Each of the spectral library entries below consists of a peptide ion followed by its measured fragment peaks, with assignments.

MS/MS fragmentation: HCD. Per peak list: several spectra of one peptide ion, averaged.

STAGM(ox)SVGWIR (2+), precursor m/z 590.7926
#1 82.064 (7)
#2 84.081 (8)
#3 84.613 (7)
#4 98.060 (11)
#5 116.071 (48)
#6 143.081 (11)
#7 146.057 (8)
#8 146.897 (9)
#9 161.091 (44) (a2)
#10 169.060 (8)
#11 171.076 (95) (b2-H2O)
#12 175.118 (19) (y1)
#13 189.086 (44) (b2)
#14 205.063 (11) (GM(ox) internal)
#15 242.112 (42) (b3-H2O)
#16 288.201 (12) (y2)
#17 299.131 (8) (b4-H2O)
#18 317.144 (10) (b4)
#19 318.682 (9)
#20 359.514 (10)
#21 426.279 (7)
#22 474.279 (14) (y3)
#23 531.302 (100) (y4)
#24 546.271 (8)
#25 561.277 (9)
#26 581.776 (12)
#27 630.367 (18) (y5)
#28 717.402 (84) (y6)
#29 718.395 (13) (y6 13C)
#30 800.431 (10) (y7-CH4SO)
#31 857.453 (45) (y8-CH4SO)
#32 892.480 (9)
#33 921.450 (37) (y8)
#34 928.493 (33) (y9-CH4SO)
#35 992.492 (12) (y9)
#36 1190.155 (10)
Confidence: very strong, 99%

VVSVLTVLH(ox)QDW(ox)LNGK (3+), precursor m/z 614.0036
#1 129.102 (9) (y1-H2O)
#2 130.086 (4) (y1-NH3)
#3 147.112 (5) (y1)
#4 159.112 (30)
#5 171.148 (100) (a2)
#6 173.127 (4) (TV-CO internal)
#7 185.163 (3) (VL-CO internal)
#8 186.123 (4) (y2-H2O)
#9 187.107 (27) (y2-NH3)
#10 197.127 (6) (LT-H2O internal)
#11 199.143 (34) (b2)
#12 201.122 (4) (TV internal)
#13 204.133 (19) (y2)
#14 213.159 (3) (VL internal)
#15 215.138 (6) (LT internal)
#16 251.149 (7)
#17 256.127 (3)
#18 266.124 (4)
#19 268.164 (17) (b3-H2O)
#20 286.174 (8) (b3)
#21 296.195 (11) (VLT-H2O internal)
#22 300.190 (8) (SVL internal)
#23 301.149 (7) (y3-NH3)
#24 314.205 (5) (VLT internal)
#25 318.175 (13) (y3)
#26 383.226 (17)
#27 401.237 (9) (SVLT internal)
#28 464.282 (5)
#29 482.294 (11)
#30 515.237 (8) (y8^2+)
#31 515.739 (11)
#32 572.282 (6)
#33 621.815 (4)
#34 632.300 (4)
#35 649.327 (4)
#36 650.330 (5)
#37 671.837 (4) (y11^2+)
#38 672.341 (13)
#39 712.296 (3)
#40 719.872 (3) (y12-NH3^2+)
#41 720.370 (4) (y12-NH3^2+ 13C)
#42 728.378 (4) (y12^2+)
#43 728.880 (17)
#44 764.352 (6)
#45 765.355 (7)
#46 778.414 (6)
#47 813.421 (5)
#48 821.426 (3) (y14^2+)
#49 821.929 (29)
#50 875.390 (8)
#51 892.411 (9)
#52 893.413 (12)
#53 1012.438 (4) (y8-NH3)
#54 1029.469 (16) (y8)
#55 1030.472 (27)
#56 1125.535 (3) (y9-NH3)
#57 1126.530 (4) (y9-NH3 13C)
#58 1142.551 (9) (y9)
#59 1143.555 (18)
#60 1242.624 (7)
#61 1325.674 (4)
#62 1326.660 (4)
#63 1343.670 (8)
#64 1439.727 (5)
Confidence: very strong, 99%